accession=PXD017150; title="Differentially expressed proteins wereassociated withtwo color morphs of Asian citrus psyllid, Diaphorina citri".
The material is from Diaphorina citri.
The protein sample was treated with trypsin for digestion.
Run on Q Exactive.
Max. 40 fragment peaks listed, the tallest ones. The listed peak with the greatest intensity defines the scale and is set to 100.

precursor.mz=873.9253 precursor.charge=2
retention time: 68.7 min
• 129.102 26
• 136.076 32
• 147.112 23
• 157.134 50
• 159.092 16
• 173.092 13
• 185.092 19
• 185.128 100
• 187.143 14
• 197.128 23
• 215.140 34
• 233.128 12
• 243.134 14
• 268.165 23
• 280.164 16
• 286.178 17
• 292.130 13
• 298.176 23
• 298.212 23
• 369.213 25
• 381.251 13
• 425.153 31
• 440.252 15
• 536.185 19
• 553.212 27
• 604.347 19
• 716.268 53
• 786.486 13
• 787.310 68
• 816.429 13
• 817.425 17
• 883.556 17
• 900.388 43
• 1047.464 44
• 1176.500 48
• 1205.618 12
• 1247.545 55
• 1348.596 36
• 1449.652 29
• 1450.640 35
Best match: LALTTAEFLAYQC[+45.9877]EK [99%]
Formula: C78H123N17O24S2; Matched intensity: 76%; Backbone bonds with an ion: 12 of 14; Protein: V-type proton ATPase subunit B isoform X1 (LOC103514746, A0A3Q0J4U1); Position in protein: 259-273; Protein's organism: Diaphorina citri; Neutral mass: 1745.836 Da
Peak labels:
y1-18 129.10
imm Y 136.08
y1 147.11
a2 157.13
internal TA 173.09
b2 185.13
internal LT-28 187.14
internal LT-18 197.13
internal LT 215.14
internal ALT-18 268.17
internal ALT 286.18
internal YQ 292.13
b3 298.21
b4-18 381.25
y3 425.15
y4-17 536.19
y4 553.21
y5 716.27
y6 787.31
y7 900.39
y8 1047.46
y9 1176.50
y10 1247.55
y11 1348.60
y12 1449.65